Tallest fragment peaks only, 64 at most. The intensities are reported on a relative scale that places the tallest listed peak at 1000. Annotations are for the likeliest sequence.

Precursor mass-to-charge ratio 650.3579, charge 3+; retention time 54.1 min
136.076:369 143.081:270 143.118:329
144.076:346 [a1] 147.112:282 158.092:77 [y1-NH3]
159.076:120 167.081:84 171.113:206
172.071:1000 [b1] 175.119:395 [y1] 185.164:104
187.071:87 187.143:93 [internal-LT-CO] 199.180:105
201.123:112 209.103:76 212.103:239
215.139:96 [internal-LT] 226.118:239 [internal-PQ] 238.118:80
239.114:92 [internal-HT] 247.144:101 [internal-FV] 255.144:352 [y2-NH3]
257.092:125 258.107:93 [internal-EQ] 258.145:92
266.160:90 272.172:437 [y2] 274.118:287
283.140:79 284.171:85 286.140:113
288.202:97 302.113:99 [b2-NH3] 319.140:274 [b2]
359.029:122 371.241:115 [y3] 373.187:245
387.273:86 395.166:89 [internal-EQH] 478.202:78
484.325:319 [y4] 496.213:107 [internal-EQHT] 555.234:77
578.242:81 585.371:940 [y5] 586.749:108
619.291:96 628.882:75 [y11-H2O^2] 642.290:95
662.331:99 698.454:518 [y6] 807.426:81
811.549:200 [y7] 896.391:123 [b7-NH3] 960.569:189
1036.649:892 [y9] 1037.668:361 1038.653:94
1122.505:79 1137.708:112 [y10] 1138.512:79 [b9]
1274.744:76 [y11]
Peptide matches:
  (+43.01)-QFVEQHTPQLLTLVPR [firm]
PTMs: carbamylation on the N-terminus; Theoretical neutral mass: 1948.0530 Da; Precursor mass error: -0.6 ppm; Bond coverage: 12 of 15; From protein: Pulmonary surfactant-associated protein B (SFTPB, P07988); Residues: 337-352; Species: Homo sapiens; Measured neutral mass: 1948.052 Da

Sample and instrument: The sample material stems from Homo sapiens. The enzyme used for digestion was trypsin. Fragmentation method: HCD.